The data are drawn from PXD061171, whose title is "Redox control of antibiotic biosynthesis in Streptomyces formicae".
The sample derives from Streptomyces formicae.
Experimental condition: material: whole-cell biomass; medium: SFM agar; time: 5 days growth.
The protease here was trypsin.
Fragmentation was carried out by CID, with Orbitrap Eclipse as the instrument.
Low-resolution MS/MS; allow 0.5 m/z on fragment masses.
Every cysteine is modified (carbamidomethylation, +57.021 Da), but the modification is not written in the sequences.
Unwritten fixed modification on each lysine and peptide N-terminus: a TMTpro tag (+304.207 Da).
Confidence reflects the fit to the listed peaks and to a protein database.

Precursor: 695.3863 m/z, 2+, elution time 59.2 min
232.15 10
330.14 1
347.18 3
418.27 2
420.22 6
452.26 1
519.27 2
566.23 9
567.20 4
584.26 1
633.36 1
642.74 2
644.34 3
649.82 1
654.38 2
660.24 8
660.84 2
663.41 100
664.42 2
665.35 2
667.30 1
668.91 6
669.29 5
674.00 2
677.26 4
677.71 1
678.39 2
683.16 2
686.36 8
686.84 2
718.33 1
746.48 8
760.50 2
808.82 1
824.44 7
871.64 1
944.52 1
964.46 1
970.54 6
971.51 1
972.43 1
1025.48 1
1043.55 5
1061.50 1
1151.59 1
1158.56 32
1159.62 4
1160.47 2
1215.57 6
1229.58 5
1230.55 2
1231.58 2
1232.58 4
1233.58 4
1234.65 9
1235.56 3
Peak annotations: 232.15 [y2], 347.18 [y3], 644.34 [y6], 970.54 [y10], 420.22 [b1], 746.48 [b5], 944.52 [b7], 1043.55 [b8], 1158.56 [b9], 1215.57 [b10], 686.36 [precursor-H2O^2+], 971.51 [y10 M+1], 1159.62 [b9 M+1]
Leading candidate: DVGGLPTVDGR
Certainty: 99%
Mods: only the fixed ones
Chemical formula: C53[13C]7H101N15[15N]2O20
Share of listed intensity explained: 30%
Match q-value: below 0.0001